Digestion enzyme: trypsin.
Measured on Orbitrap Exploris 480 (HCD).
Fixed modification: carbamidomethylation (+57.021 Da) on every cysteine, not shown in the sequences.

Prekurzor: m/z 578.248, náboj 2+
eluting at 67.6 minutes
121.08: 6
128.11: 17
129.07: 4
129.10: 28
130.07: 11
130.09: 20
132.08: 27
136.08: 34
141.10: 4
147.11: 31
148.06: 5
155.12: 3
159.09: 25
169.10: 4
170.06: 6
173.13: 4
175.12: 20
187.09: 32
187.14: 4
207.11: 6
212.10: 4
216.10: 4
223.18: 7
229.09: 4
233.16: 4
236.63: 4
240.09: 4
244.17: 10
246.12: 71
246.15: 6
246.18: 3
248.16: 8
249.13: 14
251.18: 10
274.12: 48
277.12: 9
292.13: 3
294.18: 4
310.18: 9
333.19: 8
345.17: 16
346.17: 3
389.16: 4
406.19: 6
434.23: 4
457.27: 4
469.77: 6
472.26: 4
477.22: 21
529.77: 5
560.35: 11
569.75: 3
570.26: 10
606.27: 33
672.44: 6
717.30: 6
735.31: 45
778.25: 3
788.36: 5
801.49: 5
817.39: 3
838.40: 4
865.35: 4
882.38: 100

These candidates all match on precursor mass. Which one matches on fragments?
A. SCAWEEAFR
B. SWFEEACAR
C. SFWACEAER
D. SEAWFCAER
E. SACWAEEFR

B; SWFEEACAR.

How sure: almost certain, 99%
Fragment annotation: immonium W 159.09, y1 175.12, a2 246.12, y2 246.15, int. FE-28 249.13, b2 274.12, int. FE 277.12, y3-17 389.16, y3 406.19, y4 477.22, y5 606.27, y6-18 717.30, y6 735.31, y7-17 865.35, y7 882.38